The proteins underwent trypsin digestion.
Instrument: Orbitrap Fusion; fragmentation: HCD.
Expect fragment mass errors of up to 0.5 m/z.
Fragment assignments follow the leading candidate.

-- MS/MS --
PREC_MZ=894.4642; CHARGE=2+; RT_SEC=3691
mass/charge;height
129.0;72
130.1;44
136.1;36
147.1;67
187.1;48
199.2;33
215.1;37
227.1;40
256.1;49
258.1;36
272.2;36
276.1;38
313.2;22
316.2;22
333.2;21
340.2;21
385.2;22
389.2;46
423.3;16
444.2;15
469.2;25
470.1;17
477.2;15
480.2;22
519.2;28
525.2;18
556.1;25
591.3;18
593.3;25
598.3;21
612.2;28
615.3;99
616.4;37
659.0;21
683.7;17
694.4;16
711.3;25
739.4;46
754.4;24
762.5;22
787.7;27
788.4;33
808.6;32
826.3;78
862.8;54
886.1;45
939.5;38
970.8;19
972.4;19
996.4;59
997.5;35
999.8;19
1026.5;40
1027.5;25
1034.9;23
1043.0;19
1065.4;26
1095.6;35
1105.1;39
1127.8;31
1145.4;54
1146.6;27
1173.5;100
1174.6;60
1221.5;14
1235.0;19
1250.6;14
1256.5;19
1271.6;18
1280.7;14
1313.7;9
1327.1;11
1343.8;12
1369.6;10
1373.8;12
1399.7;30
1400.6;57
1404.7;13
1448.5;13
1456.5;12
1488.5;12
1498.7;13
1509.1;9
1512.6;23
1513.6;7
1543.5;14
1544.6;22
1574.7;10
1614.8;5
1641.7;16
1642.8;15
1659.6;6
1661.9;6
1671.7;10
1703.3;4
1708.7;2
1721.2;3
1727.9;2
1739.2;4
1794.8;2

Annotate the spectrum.
y1 +K: 147.1
y2 +E: 276.1
y3 +I: 389.2
y5 +PE: 615.3
y6 +F: 762.5
y14++: 808.6
b6: 612.2
b7 +V: 711.3
b8 +D: 826.3
b9 +I: 939.5
b10 +S: 1026.5
b11 +F: 1173.5
b13 +PE: 1399.7
b14 +I: 1512.6
b15 +E: 1641.7
y1-H2O: 129.0
y2-H2O: 258.1
y5-NH3: 598.3
b7-NH3: 694.4
y5 isotope: 616.4
b10 isotope: 1027.5
b11 isotope: 1174.6
b14 isotope: 1513.6
b15 isotope: 1642.8

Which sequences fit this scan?
GDRSPVVDISFPEIEK (99%)

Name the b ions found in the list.
b6, b7, b8, b9, b10, b11, b13, b14 and b15.